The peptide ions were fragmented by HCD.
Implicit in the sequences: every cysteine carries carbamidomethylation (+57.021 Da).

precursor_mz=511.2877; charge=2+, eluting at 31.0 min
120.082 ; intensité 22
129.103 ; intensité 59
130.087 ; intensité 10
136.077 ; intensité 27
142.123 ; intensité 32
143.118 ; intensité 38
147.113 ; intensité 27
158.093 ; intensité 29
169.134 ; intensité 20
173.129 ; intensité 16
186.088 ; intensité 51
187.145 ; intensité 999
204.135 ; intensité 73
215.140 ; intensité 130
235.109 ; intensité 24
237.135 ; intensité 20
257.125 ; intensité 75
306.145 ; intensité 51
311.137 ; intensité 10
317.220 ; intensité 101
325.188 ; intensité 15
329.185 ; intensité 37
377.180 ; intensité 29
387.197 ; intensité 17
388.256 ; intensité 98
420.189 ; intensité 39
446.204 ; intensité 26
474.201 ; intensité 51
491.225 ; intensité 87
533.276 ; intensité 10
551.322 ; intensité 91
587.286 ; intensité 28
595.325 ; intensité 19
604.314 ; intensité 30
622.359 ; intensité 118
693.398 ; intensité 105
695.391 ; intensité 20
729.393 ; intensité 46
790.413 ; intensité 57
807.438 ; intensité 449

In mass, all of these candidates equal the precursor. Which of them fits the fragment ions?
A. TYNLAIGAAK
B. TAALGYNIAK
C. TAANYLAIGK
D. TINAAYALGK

Option: D; peptide: TINAAYALGK. In terms of matched b and y ions, the counts are 1 for A, 1 for B, 4 for C and 10 for D.

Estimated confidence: confident, 99%
Assigned peaks:
- y1, 147.113
- y2, 204.135
- y3, 317.220
- y4, 388.256
- y5, 551.322
- y6, 622.359
- y7, 693.398
- y8, 807.438
- b2, 215.140
- b3, 329.185
- y1-H2O, 129.103
- y1-NH3, 130.087
- y8-NH3, 790.413
- a2, 187.145
- int. NA-CO, 158.093
- int. NA, 186.088
- int. AY, 235.109
- int. NAA, 257.125
- int. AAY, 306.145
- int. NAAY, 420.189
- immonium Y, 136.077